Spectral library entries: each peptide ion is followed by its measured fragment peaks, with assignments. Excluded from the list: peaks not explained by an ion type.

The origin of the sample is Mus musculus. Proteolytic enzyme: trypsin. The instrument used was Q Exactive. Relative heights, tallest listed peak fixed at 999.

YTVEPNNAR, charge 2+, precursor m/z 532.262
136.076: I = 83 <Y immonium>
173.128: I = 30 <internal-TV-28>
175.119: I = 42 <y1>
201.123: I = 43 <internal-TV>
237.123: I = 89 <a2>
247.108: I = 83 <b2-18>
265.118: I = 56 <b2>
286.151: I = 39 <y5^2>
343.174: I = 16 <y3-17>
346.175: I = 52 <b3-18>
397.185: I = 14 <internal-PNNA>
457.219: I = 21 <y4-17>
474.244: I = 60 <y4>
554.272: I = 109 <y5-17>
571.294: I = 999 <y5>
682.324: I = 140 <y6-18>
700.336: I = 415 <y6>
799.405: I = 516 <y7>
900.448: I = 115 <y8>
ID confidence: firm

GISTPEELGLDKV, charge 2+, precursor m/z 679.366
143.118: I = 84 <a2>
171.113: I = 36 <b2>
227.103: I = 24 <internal-PE>
240.135: I = 35 <b3-18>
244.130: I = 23 <internal-DK>
341.182: I = 36 <b4-18>
356.145: I = 59 <internal-PEE>
361.210: I = 21 <y3>
469.230: I = 41 <internal-PEEL>
500.271: I = 147 <y9^2>
526.253: I = 38 <internal-PEELG>
531.315: I = 98 <y5>
639.334: I = 57 <internal-PEELGL>
644.398: I = 96 <y6>
773.441: I = 122 <y7>
902.481: I = 101 <y8>
981.520: I = 69 <y9-18>
999.535: I = 999 <y9>
1100.578: I = 131 <y10>
1187.623: I = 289 <y11>
ID confidence: firm

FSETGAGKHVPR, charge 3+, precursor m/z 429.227
120.082: I = 431 <F immonium>
175.119: I = 47 <y1>
186.124: I = 50 <y3^2>
189.087: I = 60 <internal-SE-28>
207.113: I = 134 <a2>
217.082: I = 72 <internal-SE>
235.108: I = 54 <b2>
254.652: I = 86 <y4^2>
255.143: I = 32 <y2-17>
272.172: I = 287 <y2>
347.211: I = 62 <y6^2>
371.240: I = 211 <y3>
382.731: I = 79 <y7^2>
411.241: I = 279 <y8^2>
452.760: I = 114 <y9-18^2>
461.765: I = 602 <y9^2>
508.299: I = 820 <y4>
517.281: I = 338 <y10-18^2>
526.286: I = 299 <y10^2>
560.792: I = 180 <y11-18^2>
569.803: I = 527 <y11^2>
636.391: I = 137 <y5>
693.415: I = 723 <y6>
764.453: I = 289 <y7>
821.471: I = 999 <y8>
922.519: I = 780 <y9>
ID confidence: firm

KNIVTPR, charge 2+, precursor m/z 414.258
70.065: I = 50 <P immonium>
84.081: I = 608 <K-17 immonium>
86.096: I = 60 <L/I immonium>
101.108: I = 54 <a1>
175.119: I = 114 <y1>
226.118: I = 259 <b2-17>
228.134: I = 90 <y4-17^2>
243.145: I = 111 <b2>
255.145: I = 313 <y2-17>
272.172: I = 197 <y2>
327.203: I = 44 <b6^2>
328.235: I = 42 <a3>
338.218: I = 124 <b3-18>
339.203: I = 84 <b3-17>
356.194: I = 183 <y3-17>
356.231: I = 47 <b3>
373.220: I = 413 <y3>
405.747: I = 265 <prec-17^2>
454.276: I = 78 <y4-18>
472.288: I = 999 <y4>
585.370: I = 476 <y5>
699.418: I = 336 <y6>
ID confidence: firm

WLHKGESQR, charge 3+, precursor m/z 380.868
110.072: I = 73 <H immonium>
159.092: I = 136 <W immonium>
175.119: I = 37 <y1>
223.156: I = 38 <internal-LH-28>
251.151: I = 106 <internal-LH>
266.161: I = 43 <internal-HK>
272.176: I = 55 <a2>
303.178: I = 28 <y2>
344.176: I = 25 <y6-17^2>
352.688: I = 75 <y6^2>
375.194: I = 41 <prec-17^3>
390.210: I = 212 <y3>
412.211: I = 35 <y7-18^2>
421.218: I = 345 <y7^2>
477.761: I = 72 <y8^2>
501.241: I = 35 <y4-18>
519.255: I = 72 <y4>
558.259: I = 93 <y5-18>
576.274: I = 999 <y5>
687.342: I = 88 <y6-17>
704.368: I = 945 <y6>
ID confidence: firm